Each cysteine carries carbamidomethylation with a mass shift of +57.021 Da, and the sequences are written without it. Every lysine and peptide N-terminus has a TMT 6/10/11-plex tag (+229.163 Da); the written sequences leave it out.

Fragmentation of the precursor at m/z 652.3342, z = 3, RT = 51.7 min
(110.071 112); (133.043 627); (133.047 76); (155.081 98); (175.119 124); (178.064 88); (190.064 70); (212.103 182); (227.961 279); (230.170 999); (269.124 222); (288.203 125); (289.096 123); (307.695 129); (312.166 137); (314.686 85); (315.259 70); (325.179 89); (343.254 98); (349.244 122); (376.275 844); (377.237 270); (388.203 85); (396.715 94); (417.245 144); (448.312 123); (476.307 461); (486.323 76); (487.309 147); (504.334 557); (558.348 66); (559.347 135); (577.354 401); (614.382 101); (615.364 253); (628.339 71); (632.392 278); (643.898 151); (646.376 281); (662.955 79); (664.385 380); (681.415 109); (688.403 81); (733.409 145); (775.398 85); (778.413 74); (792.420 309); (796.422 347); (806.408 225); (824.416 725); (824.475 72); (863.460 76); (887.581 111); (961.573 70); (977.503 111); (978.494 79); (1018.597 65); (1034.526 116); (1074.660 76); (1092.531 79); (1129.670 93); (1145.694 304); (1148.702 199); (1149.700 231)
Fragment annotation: 376.275 -> y1, 504.334 -> y2, 632.392 -> y3, 792.420 -> y4, 396.715 -> y4++, 863.460 -> y5, 977.503 -> y7, 1034.526 -> y8, 377.237 -> b1, 476.307 -> b2, 577.354 -> b3, 664.385 -> b4, 824.416 -> b5, 978.494 -> b7, 1092.531 -> b9, 486.323 -> y2-H2O, 487.309 -> y2-NH3, 614.382 -> y3-H2O, 615.364 -> y3-NH3, 775.398 -> y4-NH3, 388.203 -> y4-NH3++, 559.347 -> b3-H2O, 646.376 -> b4-H2O, 806.408 -> b5-H2O, 349.244 -> a1, 448.312 -> a2, 796.422 -> a5, 155.081 -> internal PG, 212.103 -> internal PGG, 269.124 -> internal PGGG, 289.096 -> internal CQ, 133.043 -> imm. C(cam), 230.170 -> cleaved tag
Proposed peptide: FVTSCPGGGACQQK
Assignment confidence: almost certain, 99%
Next best: none close
Calculated monoisotopic mass: 1953.9806 Da
Matched intensity: 71%
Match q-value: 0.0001
Protein: LD18835p (Dmel\CG7080, Q9VD35)
Residues: 251-264
Order not shown by the fragments: none

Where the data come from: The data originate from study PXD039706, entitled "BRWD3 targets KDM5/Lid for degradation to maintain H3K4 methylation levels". Source species: Drosophila melanogaster. The sample: material: embryos; time: 18-24 h after egg laying; extract: anti-HA immunoprecipitation; mixed conditions: BRWD3-HA IP and Oregon-R control IP, 3 replicates each. The proteins were cleaved with trypsin. Acquisition: HCD on Orbitrap Fusion.